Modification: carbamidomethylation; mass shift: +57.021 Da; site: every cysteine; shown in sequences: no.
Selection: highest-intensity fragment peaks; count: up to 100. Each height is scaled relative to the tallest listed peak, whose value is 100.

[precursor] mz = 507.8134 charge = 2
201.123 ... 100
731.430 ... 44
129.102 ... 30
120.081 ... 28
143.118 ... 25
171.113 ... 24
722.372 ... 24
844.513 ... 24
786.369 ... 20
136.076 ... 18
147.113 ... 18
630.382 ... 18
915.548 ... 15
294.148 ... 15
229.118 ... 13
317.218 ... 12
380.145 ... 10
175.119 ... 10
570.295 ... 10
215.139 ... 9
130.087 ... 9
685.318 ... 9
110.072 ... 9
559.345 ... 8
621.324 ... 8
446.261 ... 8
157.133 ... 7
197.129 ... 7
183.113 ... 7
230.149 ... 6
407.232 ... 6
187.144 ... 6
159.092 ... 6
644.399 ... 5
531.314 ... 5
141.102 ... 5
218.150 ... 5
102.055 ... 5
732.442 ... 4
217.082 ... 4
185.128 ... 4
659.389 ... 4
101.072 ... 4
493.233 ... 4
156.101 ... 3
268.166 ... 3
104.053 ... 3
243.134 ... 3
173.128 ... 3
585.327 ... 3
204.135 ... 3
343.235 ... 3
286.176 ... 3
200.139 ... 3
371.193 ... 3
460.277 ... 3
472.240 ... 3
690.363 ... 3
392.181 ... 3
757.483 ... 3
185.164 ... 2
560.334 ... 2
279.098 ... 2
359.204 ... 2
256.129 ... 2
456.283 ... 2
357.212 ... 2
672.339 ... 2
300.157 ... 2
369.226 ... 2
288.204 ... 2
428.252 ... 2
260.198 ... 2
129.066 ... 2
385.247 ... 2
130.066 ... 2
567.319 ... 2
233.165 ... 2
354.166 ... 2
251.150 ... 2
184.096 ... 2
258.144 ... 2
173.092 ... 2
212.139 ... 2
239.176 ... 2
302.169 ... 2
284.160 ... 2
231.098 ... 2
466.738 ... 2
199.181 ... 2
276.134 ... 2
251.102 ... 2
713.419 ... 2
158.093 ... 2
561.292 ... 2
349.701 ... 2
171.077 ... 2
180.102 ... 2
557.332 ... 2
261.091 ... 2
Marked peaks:
y1 +K	147.113
y2 +L	260.198
y3 +G	317.218
y4 +E	446.261
y5 +L	559.345
y6 +A	630.382
y7 +T	731.430
y8 +I	844.513
y9 +A	915.548
b2 +VA	171.113
b4 +IT	385.247
b5 +A	456.283
y1-18	129.102
y1-17	130.087
y4-18	428.252
y7-18	713.419
y7-18^2+	357.212
a2	143.118
int(AIT-18)	268.166
int(AIT)	286.176
int(LEG)	300.157
int(ALEG)	371.193
immonium E	102.055
ID: VAITALEGLK
Conf.: near certain
Alternative assignments: n/a
PTMs: none
Molecular formula: C46H83N11O14
Mass error: +0.1 ppm
Intensity explained: 36%
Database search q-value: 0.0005
Protein: Creatine kinase S-type, mitochondrial (Ckmt2, Q6P8J7)
Location: 191-200
Measured neutral mass: 1013.612 Da
Specificity: one end was not made by the enzyme
Order not shown by the fragments: none

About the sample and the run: The sample derives from Mus musculus. Conditions of this sample: genotype: wild type; material: heart; extract: integral membrane fraction (carbonate-extracted); time: adult. The digestion used trypsin.